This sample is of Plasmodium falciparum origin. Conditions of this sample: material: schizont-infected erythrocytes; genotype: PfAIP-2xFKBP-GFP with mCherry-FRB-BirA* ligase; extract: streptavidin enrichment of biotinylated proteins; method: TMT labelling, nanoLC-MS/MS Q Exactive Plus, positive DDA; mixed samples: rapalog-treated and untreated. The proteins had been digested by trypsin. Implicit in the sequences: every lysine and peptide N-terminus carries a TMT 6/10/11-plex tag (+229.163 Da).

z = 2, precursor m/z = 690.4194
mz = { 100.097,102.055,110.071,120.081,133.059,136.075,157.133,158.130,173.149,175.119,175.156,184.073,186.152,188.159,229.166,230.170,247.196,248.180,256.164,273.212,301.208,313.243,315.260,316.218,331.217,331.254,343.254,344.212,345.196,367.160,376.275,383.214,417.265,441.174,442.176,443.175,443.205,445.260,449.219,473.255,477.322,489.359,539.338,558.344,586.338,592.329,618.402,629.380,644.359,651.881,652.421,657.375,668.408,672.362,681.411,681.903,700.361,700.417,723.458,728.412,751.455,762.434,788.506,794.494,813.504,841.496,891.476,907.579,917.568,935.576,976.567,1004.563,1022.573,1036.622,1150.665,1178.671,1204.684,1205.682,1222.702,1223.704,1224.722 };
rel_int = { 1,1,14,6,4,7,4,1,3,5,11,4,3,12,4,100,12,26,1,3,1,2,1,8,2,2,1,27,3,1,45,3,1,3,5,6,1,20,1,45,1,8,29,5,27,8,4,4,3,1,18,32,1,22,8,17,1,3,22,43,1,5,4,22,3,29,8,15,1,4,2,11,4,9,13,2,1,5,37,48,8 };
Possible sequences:
1. NELAALYK (confidence 99%)
Modifications: only the fixed ones; Explained intensity: 62%; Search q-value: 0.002; Protein match: Nuclear transport factor 2 (PF3D7_1412300, Q8ILX1); Order not shown by the fragments: none
Explained peaks: y1 376.275, y2 539.338, y3 652.421, y4 723.458, y5 794.494, y6 907.579, y7 1036.622, b1 344.212, b2 473.255, b3 586.338, b4 657.375, b5 728.412, b6 841.496, b7 1004.563, a1 316.218, a2 445.260, a3 558.344, a4 629.380, a5 700.417, a6 813.504, a7 976.567, parent-H2O²⁺ 681.411, parent-NH3²⁺ 681.903, LAA internal 256.164, immonium E 102.055, immonium Y 136.075, intact tag 230.170